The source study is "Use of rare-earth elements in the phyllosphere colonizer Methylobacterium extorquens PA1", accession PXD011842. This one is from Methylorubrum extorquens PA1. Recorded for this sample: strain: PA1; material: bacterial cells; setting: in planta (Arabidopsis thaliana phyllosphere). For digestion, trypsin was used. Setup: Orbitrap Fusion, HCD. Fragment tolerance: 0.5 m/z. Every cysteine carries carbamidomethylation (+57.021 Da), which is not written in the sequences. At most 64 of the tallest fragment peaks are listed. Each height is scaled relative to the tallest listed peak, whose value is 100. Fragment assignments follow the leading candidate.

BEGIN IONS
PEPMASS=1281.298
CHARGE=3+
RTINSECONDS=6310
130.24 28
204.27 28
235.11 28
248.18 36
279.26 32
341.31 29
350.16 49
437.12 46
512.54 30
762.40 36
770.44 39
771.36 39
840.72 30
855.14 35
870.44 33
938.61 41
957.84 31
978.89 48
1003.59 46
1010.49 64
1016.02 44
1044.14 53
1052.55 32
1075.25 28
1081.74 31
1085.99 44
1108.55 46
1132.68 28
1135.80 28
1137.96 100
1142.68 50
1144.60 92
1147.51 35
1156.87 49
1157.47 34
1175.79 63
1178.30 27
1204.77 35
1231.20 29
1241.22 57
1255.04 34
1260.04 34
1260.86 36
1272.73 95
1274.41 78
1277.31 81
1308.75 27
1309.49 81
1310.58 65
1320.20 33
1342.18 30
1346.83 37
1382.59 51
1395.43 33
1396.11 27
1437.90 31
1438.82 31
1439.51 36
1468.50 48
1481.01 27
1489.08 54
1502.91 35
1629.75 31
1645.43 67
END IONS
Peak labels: 1309.49 y25 2+; 350.16 b3; 1003.59 y9; 770.44 b7; 248.18 y2; 1147.51 b23 2+; 1320.20 b26 2+; 1231.20 y24 2+; 1132.68 y10; 130.24 y1-NH3; 235.11 b2
Leading candidate: AYDVSFSLGDGLRPGSIADANDAAQFAELETLGELTK
Match probability: 0.90
Modifications: none
Chemical formula: C168H261N43O60
Monoisotopic mass: 3840.8694 Da
Share of listed intensity explained: 16%
Cleavages seen: 10 of 36
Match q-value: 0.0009
Taxon: Methylorubrum extorquens
Neutral mass: 3840.872 Da
Residues the ladder does not order: A1-Y2, V4-S7, L8-L12, P14-A23, A24-F26, L29-L35, T36-K37